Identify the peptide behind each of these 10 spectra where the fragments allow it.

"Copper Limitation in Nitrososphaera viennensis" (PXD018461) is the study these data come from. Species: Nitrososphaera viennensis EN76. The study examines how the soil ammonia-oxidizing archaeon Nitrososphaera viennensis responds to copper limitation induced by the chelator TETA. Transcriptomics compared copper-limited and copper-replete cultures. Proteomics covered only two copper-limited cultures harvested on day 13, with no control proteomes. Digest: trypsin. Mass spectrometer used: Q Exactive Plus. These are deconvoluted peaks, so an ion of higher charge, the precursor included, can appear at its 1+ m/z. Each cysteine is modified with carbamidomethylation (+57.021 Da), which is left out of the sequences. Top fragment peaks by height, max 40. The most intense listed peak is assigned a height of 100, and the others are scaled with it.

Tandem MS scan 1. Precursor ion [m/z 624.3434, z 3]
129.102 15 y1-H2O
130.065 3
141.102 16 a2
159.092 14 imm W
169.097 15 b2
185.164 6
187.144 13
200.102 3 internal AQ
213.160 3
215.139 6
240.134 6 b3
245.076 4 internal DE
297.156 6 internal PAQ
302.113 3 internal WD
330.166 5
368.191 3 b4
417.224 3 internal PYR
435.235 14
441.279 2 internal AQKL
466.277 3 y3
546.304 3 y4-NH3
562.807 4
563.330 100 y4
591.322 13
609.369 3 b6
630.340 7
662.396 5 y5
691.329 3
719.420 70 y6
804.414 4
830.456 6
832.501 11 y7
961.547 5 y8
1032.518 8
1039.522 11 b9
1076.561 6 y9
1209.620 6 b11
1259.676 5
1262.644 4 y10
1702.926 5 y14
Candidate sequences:
1. APAQKLWDEIGVPYRK (99%)
Formula: C87H135N23O23 | Species: Nitrososphaera viennensis | Measured neutral mass: 1870.008 Da | Order not shown by the fragments: A1-P2, K5-L6, Y14-K16

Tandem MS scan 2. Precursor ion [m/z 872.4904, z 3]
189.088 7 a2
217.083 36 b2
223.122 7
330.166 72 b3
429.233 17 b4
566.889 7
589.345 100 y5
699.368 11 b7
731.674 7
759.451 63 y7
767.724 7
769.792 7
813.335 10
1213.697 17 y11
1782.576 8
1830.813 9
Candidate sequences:
1. TDLVAQAILDAYKNNIIAVPVFAR (90%)
Formula: C120H195N31O34 | Species: Nitrososphaera viennensis | Measured neutral mass: 2614.449 Da | Order not shown by the fragments: T1-D2, A5-A7, I8-K13, N14-I17, A18-V19, P20-R24

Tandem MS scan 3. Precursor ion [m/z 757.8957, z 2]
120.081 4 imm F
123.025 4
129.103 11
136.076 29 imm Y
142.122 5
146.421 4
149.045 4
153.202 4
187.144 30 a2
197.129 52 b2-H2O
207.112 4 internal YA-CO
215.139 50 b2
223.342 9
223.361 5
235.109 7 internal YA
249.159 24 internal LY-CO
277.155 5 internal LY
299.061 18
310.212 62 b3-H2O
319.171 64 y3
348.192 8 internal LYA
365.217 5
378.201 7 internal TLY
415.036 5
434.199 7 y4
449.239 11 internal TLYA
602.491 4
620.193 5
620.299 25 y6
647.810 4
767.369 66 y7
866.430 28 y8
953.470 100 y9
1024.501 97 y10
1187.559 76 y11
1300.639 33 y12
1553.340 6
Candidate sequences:
1. ITLYASVFSVDGSR (99%)
Formula: C68H107N17O22 | Species: Nitrososphaera viennensis | Measured neutral mass: 1513.777 Da | Order not shown by the fragments: I1-T2, S9-V10, G12-R14

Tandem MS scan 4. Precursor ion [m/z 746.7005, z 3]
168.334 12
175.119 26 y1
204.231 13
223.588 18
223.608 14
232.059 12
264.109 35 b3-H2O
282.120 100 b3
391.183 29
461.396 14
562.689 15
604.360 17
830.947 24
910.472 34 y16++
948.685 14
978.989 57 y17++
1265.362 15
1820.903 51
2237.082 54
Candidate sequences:
1. SGHHCAQVLMERLDVAATSR (60%)
2. something unlisted (40%)
Measured neutral mass: 2237.080 Da

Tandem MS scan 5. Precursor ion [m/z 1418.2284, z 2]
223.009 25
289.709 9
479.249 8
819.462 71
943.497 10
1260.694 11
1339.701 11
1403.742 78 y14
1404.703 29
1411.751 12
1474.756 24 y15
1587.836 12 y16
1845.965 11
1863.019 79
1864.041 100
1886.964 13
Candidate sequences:
1. TTMSDSLLAASGIIAPSVAGQALALDSM(+15.99)K (60%)
2. something unlisted (40%)
Measured neutral mass: 2834.442 Da

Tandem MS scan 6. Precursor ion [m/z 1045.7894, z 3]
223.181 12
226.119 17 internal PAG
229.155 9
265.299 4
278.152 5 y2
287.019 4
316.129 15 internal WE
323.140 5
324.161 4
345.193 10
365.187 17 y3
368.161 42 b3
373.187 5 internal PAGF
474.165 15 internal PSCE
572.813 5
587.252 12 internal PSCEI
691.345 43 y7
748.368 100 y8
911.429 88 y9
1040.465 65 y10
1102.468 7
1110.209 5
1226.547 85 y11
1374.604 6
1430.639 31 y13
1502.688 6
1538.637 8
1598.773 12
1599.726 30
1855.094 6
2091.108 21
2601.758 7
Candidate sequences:
1. GFYFPSCEIYSDAPAGFWEYGPTGASMK (90%)
Formula: C146H195N31O43S2 | Species: Nitrososphaera viennensis | Measured neutral mass: 3134.346 Da | Order not shown by the fragments: G1-Y3, F4-A15, G16-F17, P22-A25, M27-K28

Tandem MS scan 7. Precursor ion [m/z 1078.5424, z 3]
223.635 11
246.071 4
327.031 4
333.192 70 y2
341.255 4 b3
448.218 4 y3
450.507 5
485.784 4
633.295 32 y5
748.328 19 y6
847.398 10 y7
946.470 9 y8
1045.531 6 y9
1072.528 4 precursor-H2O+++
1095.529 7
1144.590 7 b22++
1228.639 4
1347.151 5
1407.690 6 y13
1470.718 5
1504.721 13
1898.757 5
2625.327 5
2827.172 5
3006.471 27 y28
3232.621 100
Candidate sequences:
1. KVLSNADVDEIERASQAGASFVVVDANDWK (90%)
Formula: C140H221N39O49 | Species: Nitrososphaera viennensis | Measured neutral mass: 3232.605 Da | Order not shown by the fragments: K1-V2, S4-A17, G18-F21, A26-N27, W29-K30

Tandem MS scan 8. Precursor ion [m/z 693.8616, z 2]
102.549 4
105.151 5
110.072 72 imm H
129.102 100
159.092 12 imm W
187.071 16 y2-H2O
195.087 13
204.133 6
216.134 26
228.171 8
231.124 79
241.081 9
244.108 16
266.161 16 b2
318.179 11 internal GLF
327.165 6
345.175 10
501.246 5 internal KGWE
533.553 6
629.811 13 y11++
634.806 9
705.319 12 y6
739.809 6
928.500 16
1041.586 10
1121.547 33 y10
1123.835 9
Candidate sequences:
1. KHGLFVKGWEEG (90%)
Formula: C65H95N17O17 | Species: Nitrososphaera viennensis | Measured neutral mass: 1385.709 Da | Order not shown by the fragments: G3-V6, K7-G12

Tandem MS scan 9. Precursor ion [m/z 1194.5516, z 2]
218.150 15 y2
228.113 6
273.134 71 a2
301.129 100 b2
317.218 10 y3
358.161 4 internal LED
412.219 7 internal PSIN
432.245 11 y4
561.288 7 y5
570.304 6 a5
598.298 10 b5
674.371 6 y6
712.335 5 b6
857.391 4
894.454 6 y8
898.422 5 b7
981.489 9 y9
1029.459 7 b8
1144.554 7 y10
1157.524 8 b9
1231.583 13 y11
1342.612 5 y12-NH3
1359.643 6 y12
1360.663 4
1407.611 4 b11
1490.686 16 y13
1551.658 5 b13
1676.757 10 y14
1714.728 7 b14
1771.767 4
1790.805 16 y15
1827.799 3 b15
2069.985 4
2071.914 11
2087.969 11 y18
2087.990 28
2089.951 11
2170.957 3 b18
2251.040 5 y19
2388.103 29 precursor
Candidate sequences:
1. HYPSINWMQSYSGYLEDVAK (99%)
Formula: C109H154N26O33S | Species: Nitrososphaera viennensis | Measured neutral mass: 2387.089 Da | Order not shown by the fragments: P3-I5, A19-K20

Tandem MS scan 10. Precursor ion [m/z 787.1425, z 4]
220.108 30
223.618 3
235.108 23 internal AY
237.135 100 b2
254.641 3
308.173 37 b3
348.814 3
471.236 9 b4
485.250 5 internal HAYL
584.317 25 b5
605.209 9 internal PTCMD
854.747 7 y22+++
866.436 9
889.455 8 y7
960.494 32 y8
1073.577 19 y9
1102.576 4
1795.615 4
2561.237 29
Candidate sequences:
1. VHAYLPTCMDVKEGDEVKIAECRPLSK (90%)
Formula: C135H221N37O43S3 | Species: Nitrososphaera viennensis | Measured neutral mass: 3144.541 Da | Order not shown by the fragments: V1-H2, P6-K18, E21-K27